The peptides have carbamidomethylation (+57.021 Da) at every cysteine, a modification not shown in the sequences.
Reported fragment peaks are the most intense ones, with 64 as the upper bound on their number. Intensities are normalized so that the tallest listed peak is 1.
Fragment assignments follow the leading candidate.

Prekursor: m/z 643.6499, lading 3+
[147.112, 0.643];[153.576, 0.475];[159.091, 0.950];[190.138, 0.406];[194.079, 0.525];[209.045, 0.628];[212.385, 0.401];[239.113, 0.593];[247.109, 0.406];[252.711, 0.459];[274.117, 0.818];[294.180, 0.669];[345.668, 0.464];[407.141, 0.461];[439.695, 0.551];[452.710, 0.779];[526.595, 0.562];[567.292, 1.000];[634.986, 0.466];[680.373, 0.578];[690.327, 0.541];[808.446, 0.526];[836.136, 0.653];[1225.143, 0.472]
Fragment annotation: 147.112 = y1+ | 294.180 = y2+ | 567.292 = y4+ | 680.373 = y5+ | 690.327 = b6+ | 345.668 = b6++ | 452.710 = b8-H2O++ | 239.113 = int TH | 274.117 = int SW | 159.091 = immonium W
Peptide matches:
#1 VQTHHSMTAQQISWFK (confidence 90%)
Modifications: none
Elemental formula: C86H129N25O24S
Calculated monoisotopic mass: 1927.9363 Da
Matched intensity: 50%
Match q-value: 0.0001
Observed mass: 1927.928 Da

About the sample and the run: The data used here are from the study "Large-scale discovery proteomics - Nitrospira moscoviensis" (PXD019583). The sample material stems from Nitrospira moscoviensis. Experimental condition: run type: fraction series; strain: M-1; genome: NZ_CP011801.1; material: cells; medium: NOB mineral salts medium with nitrite; setting: membrane bioreactor, steady state; extract: soluble protein fraction, high pH reversed-phase fractionated; fraction: high pH fraction 7. The enzyme used for digestion was trypsin. Acquired on Q Exactive.